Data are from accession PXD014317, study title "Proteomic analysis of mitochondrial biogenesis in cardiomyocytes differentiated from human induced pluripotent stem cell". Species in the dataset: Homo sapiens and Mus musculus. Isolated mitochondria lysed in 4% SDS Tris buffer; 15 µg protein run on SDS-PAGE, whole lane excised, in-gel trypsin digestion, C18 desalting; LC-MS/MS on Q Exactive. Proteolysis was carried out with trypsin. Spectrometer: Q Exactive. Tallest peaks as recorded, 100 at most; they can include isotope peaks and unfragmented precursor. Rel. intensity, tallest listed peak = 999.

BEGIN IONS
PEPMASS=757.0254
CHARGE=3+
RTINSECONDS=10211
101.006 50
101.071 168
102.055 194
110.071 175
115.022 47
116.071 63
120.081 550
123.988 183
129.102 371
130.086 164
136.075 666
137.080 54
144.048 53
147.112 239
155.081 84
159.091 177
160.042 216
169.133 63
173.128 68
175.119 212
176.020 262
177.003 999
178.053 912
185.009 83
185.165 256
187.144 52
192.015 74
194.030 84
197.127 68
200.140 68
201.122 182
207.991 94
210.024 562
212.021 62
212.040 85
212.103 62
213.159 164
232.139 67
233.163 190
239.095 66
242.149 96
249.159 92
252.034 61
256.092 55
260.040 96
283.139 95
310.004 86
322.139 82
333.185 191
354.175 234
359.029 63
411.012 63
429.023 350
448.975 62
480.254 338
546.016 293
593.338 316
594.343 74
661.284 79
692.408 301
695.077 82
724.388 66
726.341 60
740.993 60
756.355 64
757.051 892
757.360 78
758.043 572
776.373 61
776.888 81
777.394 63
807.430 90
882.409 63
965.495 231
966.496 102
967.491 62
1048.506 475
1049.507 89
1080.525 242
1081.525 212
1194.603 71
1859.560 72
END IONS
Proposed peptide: IVEM[Oxidation]GDENATLDGTDVLFTGR
Assignment confidence: 99%
Modifications: oxidation on M4 | Chemical formula: C95H153N25O37S | Calculated monoisotopic mass: 2268.0580 Da | Cleavages seen: 11 of 20 | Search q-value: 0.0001 | Protein: Putative hydrolase DDAH2 (Ddah2, Q99LD8) | Position in protein: 114-134 | Species: Mus musculus | Measured neutral mass: 2268.054 Da | Order taken from the database: I1-V2, E3-D6, E7-L11, G13-T14
What each peak is: 102.055 immonium E, 120.081 immonium F, 175.119 y1, 185.165 a2, 213.159 b2, 232.139 y2, 333.185 y3, 480.254 y4, 593.338 y5, 594.343 y5 iso1, 661.284 b6, 692.408 y6, 807.430 y7, 882.409 y17-NH3++, 965.495 y9, 966.496 y9 iso1, 967.491 y9 iso2, 1080.525 y10, 1081.525 y10 iso1